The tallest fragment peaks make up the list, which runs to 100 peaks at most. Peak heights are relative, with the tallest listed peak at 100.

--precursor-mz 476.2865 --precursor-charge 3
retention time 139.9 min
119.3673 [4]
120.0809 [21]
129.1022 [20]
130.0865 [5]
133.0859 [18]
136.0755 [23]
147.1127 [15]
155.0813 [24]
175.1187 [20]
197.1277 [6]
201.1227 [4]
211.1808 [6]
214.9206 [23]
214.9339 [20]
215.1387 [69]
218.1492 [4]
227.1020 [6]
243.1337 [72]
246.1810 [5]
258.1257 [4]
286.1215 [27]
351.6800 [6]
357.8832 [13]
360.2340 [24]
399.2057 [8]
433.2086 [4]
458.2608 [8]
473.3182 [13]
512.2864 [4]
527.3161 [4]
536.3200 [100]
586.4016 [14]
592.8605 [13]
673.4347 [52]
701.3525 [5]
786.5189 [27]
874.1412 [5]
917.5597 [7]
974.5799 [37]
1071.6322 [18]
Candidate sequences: {"IELPGMLSLLGKR": "almost certain, 99%"}
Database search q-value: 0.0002 | Observed mass: 1425.838 Da | Residues the ladder does not order: I1-E2, G11-K12
Peak labels: 536.32 is y_10^2 | 243.13 is b_2 | 215.14 is a_2 | 673.43 is y_6 | 974.58 is y_9 | 786.52 is y_7 | 286.12 is int. PGM | 360.23 is y_3 | 155.08 is int. PG | 175.12 is y_1 | 1071.63 is y_10 | 586.40 is y_5 | 592.86 is y_11^2 | 473.32 is y_4 | 357.88 is y_10^3 | 399.21 is int. LPGM | 917.56 is y_8 | 527.32 is y_10-18^2 | 201.12 is int. LS

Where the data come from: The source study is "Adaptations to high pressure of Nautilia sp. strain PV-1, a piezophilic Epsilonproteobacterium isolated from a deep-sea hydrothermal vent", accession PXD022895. Sample species: Nautilia sp. PV-1. Experimental condition: strain: PV-1; material: cells; genome: NZ_CP026530. Digest: trypsin. Note that the instrument was Q Exactive HF.